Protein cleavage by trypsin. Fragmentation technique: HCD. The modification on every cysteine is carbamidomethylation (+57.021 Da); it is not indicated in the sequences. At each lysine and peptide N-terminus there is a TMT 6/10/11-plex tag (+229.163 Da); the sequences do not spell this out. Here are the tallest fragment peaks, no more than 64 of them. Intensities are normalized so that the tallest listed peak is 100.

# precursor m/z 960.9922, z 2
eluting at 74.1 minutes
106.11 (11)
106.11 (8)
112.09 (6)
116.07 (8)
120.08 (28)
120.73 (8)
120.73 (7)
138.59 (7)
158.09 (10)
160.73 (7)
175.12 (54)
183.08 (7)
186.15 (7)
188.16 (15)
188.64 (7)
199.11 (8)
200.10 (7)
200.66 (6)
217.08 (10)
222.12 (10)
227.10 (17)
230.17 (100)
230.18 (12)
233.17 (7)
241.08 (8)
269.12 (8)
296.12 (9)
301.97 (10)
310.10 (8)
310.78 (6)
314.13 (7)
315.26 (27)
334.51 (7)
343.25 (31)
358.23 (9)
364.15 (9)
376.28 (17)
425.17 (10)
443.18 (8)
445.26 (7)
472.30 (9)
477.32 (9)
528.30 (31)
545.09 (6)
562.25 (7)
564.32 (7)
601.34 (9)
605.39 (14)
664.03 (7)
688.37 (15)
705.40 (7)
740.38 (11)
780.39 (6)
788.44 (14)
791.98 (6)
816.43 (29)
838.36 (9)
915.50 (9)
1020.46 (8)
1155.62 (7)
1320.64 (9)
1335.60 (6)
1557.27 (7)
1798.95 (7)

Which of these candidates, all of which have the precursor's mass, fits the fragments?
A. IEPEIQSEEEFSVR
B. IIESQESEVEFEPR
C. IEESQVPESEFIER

C fits best. Counting the matched b and y ions gives 4 for A, 2 for B and 10 for C.

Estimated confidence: 99%
Peaks accounted for:
- 112.09: Imm-R-NH3
- 120.08: Imm-F
- 158.09: y_1-NH3
- 175.12: y_1
- 230.17: tag ion
- 296.12: int PES-H2O
- 314.13: int PES
- 315.26: a_1
- 343.25: b_1
- 364.15: int SEF
- 443.18: int PESE
- 472.30: b_2
- 564.32: y_4
- 601.34: b_3
- 688.37: b_4
- 780.39: y_6
- 788.44: a_5
- 816.43: b_5
- 915.50: b_6
- 1320.64: y_11